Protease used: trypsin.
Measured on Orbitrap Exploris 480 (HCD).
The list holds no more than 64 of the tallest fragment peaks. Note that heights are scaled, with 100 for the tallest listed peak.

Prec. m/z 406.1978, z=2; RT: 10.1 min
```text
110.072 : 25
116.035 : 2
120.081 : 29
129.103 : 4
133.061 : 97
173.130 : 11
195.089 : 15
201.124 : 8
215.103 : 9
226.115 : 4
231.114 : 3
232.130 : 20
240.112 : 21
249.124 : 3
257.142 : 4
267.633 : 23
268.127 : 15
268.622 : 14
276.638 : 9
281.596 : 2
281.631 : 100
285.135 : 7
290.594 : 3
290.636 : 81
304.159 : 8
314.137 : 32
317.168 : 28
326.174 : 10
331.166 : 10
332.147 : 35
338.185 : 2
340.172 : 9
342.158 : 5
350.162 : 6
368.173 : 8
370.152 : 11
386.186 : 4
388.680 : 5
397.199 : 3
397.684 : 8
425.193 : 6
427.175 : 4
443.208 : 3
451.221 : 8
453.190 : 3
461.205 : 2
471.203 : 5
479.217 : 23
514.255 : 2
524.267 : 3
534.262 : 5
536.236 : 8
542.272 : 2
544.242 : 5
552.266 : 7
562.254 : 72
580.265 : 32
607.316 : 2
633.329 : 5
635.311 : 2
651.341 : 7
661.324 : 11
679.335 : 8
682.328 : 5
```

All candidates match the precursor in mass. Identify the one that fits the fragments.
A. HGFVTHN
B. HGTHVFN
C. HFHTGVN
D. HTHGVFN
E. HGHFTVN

E

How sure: 90%
Peak assignments: imm. H at 110.072; y1-NH3 at 116.035; imm. F at 120.081; y1 at 133.061; int TV-CO at 173.130; b2 at 195.089; int TV at 201.124; y2-NH3 at 215.103; int FT-H2O at 231.114; y2 at 232.130; b4(2+) at 240.112; int FT at 249.124; int HF-CO at 257.142; b5-H2O(2+) at 281.631; int HF at 285.135; b5(2+) at 290.636; b3-H2O at 314.137; b6-H2O(2+) at 331.166; b3 at 332.147; b6(2+) at 340.172; int GHF at 342.158; int HFT-H2O at 368.173; int HFT at 386.186; p-NH3(2+) at 397.684; int GHFT at 443.208; a4 at 451.221; b4-H2O at 461.205; b4 at 479.217; a5 at 552.266; b5-H2O at 562.254; b5 at 580.265; a6 at 651.341; b6-H2O at 661.324; b6 at 679.335